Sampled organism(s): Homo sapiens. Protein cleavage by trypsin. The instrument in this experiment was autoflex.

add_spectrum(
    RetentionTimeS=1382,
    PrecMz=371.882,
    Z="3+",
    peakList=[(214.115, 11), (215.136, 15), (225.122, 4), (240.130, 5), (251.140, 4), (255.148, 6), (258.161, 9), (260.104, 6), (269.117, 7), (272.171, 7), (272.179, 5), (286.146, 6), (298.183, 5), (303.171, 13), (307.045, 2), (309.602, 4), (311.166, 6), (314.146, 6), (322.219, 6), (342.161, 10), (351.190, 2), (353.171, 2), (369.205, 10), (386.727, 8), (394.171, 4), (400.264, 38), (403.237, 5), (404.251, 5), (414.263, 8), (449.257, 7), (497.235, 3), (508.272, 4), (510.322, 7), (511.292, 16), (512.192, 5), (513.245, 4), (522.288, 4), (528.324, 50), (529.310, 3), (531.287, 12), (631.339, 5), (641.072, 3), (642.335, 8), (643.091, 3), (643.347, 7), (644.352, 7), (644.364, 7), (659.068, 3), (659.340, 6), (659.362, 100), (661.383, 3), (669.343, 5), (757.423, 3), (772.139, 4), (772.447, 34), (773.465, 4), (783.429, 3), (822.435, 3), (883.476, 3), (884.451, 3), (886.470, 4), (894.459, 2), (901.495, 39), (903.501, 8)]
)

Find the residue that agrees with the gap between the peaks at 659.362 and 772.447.
It works out to 113.085, which fits leucine or isoleucine (L/I) (residue mass 113.084).

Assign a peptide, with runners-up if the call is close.
VIEIMQKPR
Certainty: near certain, 99%
Also possible: nothing close

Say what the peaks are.
y2-NH3+ = 255.15, MQ internal = 260.10, y2+ = 272.17, y6++ = 386.73, y3+ = 400.26, y4-NH3+ = 511.29, y4+ = 528.32, y5-NH3+ = 642.34, y5+ = 659.36, y6+ = 772.45, y7-H2O+ = 883.48, y7-NH3+ = 884.45, y7+ = 901.50

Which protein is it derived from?
Matrilysin (MMP7, P09237), residues 78 to 86.

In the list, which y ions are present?
y2, y3, y4, y5, y6 and y7.

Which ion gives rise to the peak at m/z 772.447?
What appears at m/z 772.447 is y6+, namely the last 6 residues (IMQKPR), charge 1+.

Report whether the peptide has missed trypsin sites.
Count: 0.